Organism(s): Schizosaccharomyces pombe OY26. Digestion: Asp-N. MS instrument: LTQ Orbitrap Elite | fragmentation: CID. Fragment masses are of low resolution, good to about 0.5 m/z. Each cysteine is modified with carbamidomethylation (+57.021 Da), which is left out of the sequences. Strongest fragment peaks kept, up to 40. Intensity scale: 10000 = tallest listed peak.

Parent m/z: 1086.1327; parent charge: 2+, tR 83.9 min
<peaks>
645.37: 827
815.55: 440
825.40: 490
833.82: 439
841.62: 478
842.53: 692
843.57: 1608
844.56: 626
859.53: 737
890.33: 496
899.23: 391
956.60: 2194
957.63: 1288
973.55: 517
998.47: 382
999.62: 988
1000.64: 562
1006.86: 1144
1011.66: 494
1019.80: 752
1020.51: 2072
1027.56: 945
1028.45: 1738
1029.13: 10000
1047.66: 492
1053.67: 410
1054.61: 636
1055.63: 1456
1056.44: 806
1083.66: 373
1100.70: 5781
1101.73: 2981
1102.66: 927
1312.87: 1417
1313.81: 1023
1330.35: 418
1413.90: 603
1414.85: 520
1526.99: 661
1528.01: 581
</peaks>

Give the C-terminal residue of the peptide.
R (arginine).

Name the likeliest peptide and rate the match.
  DLFIRITPDKENKILSIR [99%]

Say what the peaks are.
645.37 = b5 | 841.62 = b7-H2O | 842.53 = b7-NH3 | 843.57 = y7 | 844.56 = y7 isotope | 859.53 = b7 | 956.60 = b8 | 957.63 = b8 isotope | 1053.67 = b9-H2O | 1054.61 = b9-NH3 | 1083.66 = y9-NH3 | 1100.70 = y9 | 1101.73 = y9 isotope | 1312.87 = y11 | 1313.81 = y11 isotope | 1413.90 = y12 | 1526.99 = y13 | 1528.01 = y13 isotope

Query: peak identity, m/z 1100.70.
The peak at m/z 1100.70 belongs to y9, i.e. the last 9 residues (KENKILSIR), charge 1+.

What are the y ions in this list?
y7, y9, y11, y12 and y13.